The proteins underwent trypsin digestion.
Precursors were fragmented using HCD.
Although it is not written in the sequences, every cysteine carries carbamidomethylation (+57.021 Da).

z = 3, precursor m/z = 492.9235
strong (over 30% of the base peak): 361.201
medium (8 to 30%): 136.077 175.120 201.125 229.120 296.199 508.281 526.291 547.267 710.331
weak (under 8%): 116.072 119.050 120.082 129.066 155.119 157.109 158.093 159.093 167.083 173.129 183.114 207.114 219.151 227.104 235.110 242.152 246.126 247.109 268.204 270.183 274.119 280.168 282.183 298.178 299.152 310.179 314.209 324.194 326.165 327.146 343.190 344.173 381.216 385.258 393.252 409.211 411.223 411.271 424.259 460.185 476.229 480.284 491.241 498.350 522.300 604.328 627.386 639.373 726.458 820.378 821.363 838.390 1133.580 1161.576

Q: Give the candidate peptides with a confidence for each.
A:
#1 VEPSLLQYADWR: very strong, 99%

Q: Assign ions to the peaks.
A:
175.120 y1
361.201 y2
476.229 y3
547.267 y4
710.331 y5
838.390 y6
229.120 b2
526.291 b5
639.373 b6
157.109 y1-H2O
158.093 y1-NH3
343.190 y2-H2O
344.173 y2-NH3
820.378 y6-H2O
821.363 y6-NH3
1133.580 y9-H2O
508.281 b5-H2O
201.125 a2
298.178 a3
207.114 YA-CO internal
227.104 EP internal
235.110 YA internal
242.152 LQ internal
296.199 SLL-H2O internal
314.209 SLL internal
136.077 imm. Y
159.093 imm. W

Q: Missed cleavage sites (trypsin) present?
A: Zero missed sites.

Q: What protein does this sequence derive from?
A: 1-aminocyclopropane-1-carboxylate synthase-like protein 1 (ACCS, Q96QU6), residues 125 to 136.

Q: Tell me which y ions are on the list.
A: y1, y2, y3, y4, y5 and y6.